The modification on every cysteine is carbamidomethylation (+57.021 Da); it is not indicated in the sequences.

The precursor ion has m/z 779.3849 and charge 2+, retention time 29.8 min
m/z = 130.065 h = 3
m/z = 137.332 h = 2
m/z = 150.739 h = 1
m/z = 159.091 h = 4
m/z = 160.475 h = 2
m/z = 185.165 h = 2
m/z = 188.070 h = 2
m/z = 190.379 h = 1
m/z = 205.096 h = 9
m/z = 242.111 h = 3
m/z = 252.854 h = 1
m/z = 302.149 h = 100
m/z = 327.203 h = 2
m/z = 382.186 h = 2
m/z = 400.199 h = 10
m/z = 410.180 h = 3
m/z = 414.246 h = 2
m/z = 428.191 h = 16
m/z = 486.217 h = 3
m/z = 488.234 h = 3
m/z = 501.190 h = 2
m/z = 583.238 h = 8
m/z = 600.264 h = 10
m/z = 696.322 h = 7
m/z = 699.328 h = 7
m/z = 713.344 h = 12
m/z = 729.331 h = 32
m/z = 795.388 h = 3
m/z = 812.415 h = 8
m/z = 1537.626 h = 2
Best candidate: VTGDFVLPSGPWPW
Estimated confidence: 60%
Other possibilities: anything else (40%)
Fragment annotation: 159.091 immonium W, 205.096 y(1), 242.111 internal-PSG, 302.149 y(2), 428.191 internal-SGPW, 488.234 y(3), 729.331 y(6)

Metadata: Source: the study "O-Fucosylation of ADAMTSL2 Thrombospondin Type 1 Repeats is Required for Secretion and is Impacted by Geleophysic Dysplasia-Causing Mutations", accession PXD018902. Sample from Mus musculus. Sample details: strain: HEK293T (expression host); material: purified recombinant ADAMTSL2-Myc-6xHis protein. The sample was digested using chymotrypsin. Fragmentation: HCD; instrument: Q Exactive.